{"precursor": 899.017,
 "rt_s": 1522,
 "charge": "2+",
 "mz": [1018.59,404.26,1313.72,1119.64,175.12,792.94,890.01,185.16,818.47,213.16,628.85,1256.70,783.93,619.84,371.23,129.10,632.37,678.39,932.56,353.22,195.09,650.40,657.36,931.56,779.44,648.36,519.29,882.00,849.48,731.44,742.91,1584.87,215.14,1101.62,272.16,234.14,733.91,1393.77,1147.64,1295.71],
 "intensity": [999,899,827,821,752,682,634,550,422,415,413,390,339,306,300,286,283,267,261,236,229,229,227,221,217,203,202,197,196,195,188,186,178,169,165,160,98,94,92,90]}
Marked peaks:
| m/z | ion |
|---|---|
| 175.12 | y1+ +R |
| 404.26 | y3+ +TK |
| 519.29 | y4+ +D |
| 632.37 | y5+ +L |
| 731.44 | y6+ +V |
| 818.47 | y7+ +S |
| 931.56 | y8+ +L |
| 1018.59 | y9+ +S |
| 1119.64 | y10+ +T |
| 1256.70 | y11+ +H |
| 628.85 | y11++ |
| 1313.72 | y12+ +G |
| 657.36 | y12++ |
| 1584.87 | y15+ +TGL |
| 792.94 | y15++ |
| 849.48 | y16++ +I |
| 213.16 | b2+ +VI |
| 371.23 | b4+ +TG |
| 678.39 | b7+ +LGH |
| 779.44 | b8+ +T |
| 1393.77 | b14+ |
| 1101.62 | y10-H2O+ |
| 619.84 | y11-H2O++ |
| 1295.71 | y12-H2O+ |
| 648.36 | y12-H2O++ |
| 783.93 | y15-H2O++ |
| 353.22 | b4-H2O+ |
| 1147.64 | b12-H2O+ |
| 185.16 | a2+ |
| 650.40 | a7+ |
| 890.01 | parent-H2O++ |
| 195.09 | internal GH |
| 215.14 | internal IT |
| 272.16 | internal ITG |
| 932.56 | y8+ isotope |
Best hit: VITGLGHTSLSVLDTKR, 99%
Modified residues: none; Chemical formula: C78H137N23O25; Share of listed intensity explained: 93%; Bonds covered: 14 of 16; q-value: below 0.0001; Protein: Outer membrane protein TolC (tolC, B6ELZ6); Position in protein: 204-220; Organism: Aliivibrio salmonicida; Measured neutral mass: 1796.019 Da; Stretches of unproven order: T3-G4, T15-K16

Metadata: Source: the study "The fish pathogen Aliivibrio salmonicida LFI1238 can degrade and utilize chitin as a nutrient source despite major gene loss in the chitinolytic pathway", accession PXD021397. The analysed material came from Aliivibrio salmonicida LFI1238. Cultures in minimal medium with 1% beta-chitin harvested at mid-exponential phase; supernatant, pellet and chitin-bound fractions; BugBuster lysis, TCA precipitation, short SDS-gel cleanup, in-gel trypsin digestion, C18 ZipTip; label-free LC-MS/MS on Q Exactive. Sample conditions: strain: LFI1238; medium: minimal medium with 1% beta-chitin as sole carbon source; time: mid-exponential phase. Enzymatic digestion was performed using trypsin. These are HCD spectra acquired on Q Exactive.